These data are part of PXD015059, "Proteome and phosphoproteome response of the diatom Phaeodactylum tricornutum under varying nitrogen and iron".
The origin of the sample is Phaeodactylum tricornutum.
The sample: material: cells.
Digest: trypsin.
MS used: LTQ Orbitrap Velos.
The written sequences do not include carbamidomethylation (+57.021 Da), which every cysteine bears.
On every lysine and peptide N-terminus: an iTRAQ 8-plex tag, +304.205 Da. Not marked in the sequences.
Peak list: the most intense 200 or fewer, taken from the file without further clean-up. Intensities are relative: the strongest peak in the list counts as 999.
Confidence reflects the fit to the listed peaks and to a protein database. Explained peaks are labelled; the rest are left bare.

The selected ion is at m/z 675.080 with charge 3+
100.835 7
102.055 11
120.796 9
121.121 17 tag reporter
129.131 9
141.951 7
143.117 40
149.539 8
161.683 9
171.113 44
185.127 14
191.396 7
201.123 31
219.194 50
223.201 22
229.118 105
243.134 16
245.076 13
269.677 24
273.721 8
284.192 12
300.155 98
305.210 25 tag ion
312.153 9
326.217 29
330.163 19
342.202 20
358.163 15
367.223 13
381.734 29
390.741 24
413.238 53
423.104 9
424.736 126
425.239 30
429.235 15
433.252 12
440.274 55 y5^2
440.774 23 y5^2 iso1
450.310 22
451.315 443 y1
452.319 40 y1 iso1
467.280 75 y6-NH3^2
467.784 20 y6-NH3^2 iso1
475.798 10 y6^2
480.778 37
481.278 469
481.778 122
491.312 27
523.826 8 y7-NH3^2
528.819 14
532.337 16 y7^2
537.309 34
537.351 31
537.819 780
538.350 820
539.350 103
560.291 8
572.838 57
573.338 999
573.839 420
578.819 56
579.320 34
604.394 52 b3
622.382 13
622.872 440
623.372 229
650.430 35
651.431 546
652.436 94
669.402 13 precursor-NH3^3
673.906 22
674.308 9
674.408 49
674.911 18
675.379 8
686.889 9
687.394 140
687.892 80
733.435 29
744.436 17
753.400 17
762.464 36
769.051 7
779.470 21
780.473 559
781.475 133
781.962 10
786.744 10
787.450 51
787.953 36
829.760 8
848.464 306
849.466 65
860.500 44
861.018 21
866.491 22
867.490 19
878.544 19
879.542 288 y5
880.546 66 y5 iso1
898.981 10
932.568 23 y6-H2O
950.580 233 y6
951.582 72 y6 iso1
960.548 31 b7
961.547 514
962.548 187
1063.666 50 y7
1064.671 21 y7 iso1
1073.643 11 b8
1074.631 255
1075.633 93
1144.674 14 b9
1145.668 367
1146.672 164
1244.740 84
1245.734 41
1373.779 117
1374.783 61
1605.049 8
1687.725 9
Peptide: VISAGDLLASLDLK
Probability correct: 40%
Alternative assignments: other - 60%